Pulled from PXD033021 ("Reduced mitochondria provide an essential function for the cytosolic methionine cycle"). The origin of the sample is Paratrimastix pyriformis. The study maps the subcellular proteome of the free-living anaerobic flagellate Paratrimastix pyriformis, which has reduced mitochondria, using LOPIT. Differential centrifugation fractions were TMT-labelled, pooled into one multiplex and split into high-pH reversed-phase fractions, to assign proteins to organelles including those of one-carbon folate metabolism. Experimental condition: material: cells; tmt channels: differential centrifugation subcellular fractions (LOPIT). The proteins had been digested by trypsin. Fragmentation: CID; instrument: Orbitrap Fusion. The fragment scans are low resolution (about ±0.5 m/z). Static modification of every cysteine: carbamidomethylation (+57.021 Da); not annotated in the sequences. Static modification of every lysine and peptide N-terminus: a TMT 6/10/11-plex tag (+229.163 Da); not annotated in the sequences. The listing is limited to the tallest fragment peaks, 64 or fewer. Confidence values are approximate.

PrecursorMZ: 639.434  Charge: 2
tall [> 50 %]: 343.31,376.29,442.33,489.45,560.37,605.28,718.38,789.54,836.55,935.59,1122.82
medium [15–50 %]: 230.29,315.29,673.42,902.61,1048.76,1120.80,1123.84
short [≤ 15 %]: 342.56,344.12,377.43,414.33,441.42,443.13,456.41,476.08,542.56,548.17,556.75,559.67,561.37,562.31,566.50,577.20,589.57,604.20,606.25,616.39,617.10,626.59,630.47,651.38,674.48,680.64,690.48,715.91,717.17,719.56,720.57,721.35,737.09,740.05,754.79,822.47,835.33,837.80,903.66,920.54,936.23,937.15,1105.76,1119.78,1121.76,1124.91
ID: LVYLAIK
Reliability: 99%
Alternative assignments: none in contention
Mods: only the fixed ones
Chemical formula: C57[13C]8H110N10[15N]2O13
Calculated mass: 1276.8524 Da
Intensity explained: 74%
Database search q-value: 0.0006
Source protein: Coatomer subunit gamma (PAPYR_2264, A0ABQ8UPY7)
Location: 163-169
Measured neutral mass: 1276.853 Da
Residues the ladder does not order: none
Matched peaks: 315.29 (a1+), 343.31 (b1+), 376.29 (y1+), 377.43 (y1+ 13C), 414.33 (a2+), 442.33 (b2+), 443.13 (b2+ 13C), 489.45 (y2+), 560.37 (y3+), 561.37 (y3+ 13C), 605.28 (b3+), 606.25 (b3+ 13C), 630.47 (parent-H2O++), 673.42 (y4+), 674.48 (y4+ 13C), 690.48 (a4+), 718.38 (b4+), 719.56 (b4+ 13C), 789.54 (b5+), 836.55 (y5+), 902.61 (b6+), 903.66 (b6+ 13C), 935.59 (y6+)